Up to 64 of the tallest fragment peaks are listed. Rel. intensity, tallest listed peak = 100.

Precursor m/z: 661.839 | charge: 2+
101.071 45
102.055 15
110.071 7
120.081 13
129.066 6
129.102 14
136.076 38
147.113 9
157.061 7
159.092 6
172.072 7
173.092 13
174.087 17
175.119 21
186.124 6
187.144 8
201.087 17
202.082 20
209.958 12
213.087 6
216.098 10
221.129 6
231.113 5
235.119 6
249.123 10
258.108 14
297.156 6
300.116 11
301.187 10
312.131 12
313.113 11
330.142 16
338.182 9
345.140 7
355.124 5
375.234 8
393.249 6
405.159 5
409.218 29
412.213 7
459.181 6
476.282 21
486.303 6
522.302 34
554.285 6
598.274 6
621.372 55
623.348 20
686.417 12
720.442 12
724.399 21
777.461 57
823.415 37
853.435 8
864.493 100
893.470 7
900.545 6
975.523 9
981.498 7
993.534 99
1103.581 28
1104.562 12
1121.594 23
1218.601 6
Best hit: NSQESGVVLAYR
Confidence in the match: firm, 99%
Formula: C56H91N17O20
Calculated monoisotopic mass: 1321.6626 Da
Share of listed intensity explained: 65%
Neutral mass: 1321.663 Da
Residues whose order the peaks leave open: N1-S2
Marked peaks: 101.071: imm Q, 102.055: imm E, 136.076: imm Y, 174.087: a2, 175.119: y1, 202.082: b2, 216.098: internal SQ, 258.108: internal QE, 312.131: b3-H2O, 313.113: b3-NH3, 330.142: b3, 338.182: y2, 345.140: internal SQE, 409.218: y3, 459.181: b4, 522.302: y4, 621.372: y5, 720.442: y6, 777.461: y7, 864.493: y8, 975.523: y9-H2O, 993.534: y9, 1103.581: y10-H2O, 1104.562: y10-NH3, 1121.594: y10

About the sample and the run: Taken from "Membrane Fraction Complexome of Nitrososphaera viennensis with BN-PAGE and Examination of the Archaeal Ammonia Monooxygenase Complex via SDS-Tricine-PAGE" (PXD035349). Sample species: Nitrososphaera viennensis EN76. Sample details: strain: EN76; material: membrane fraction; medium: freshwater medium with ammonium chloride and pyruvate; setting: continuous bioreactor culture; extract: n-dodecyl-beta-D-maltoside solubilised membrane proteins, gel bands. enzyme=trypsin. MS/MS acquired on Q Exactive HF. Fragment m/z values are singly charged equivalents where a charge could be assigned, and as recorded otherwise.